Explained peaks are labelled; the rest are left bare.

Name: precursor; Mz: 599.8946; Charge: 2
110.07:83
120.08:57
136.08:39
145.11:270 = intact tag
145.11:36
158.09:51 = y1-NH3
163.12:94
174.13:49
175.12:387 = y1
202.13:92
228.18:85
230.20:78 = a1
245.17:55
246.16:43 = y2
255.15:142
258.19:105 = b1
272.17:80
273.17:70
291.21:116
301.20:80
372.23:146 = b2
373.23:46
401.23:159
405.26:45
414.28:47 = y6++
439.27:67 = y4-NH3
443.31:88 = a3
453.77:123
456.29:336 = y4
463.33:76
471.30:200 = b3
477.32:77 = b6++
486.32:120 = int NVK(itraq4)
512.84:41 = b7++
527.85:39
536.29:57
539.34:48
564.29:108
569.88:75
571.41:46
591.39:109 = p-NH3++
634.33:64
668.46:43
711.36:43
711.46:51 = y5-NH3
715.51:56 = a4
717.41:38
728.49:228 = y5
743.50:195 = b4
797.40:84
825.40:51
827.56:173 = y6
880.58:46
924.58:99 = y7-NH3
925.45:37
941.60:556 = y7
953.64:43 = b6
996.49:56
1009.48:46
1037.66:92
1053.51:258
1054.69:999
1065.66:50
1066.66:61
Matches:
1. (itraq4)-LNVK(itraq4)PLAR, confident, 99%
Molecular formula: C49[13C]6H99N15[15N]2O12; Monoisotopic mass: 1197.7801 Da; Protein: Acetyl-CoA acetyltransferase, mitochondrial (Acat1, Q8QZT1); Observed mass: 1197.775 Da; Order taken from the database: P5-L6

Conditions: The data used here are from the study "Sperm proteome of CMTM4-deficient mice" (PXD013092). Organism of origin: Mus musculus. The sample: material: sperm; itraq mix: Cmtm4 knockout and wild type. The proteins were cleaved with trypsin. The instrument used was Q Exactive.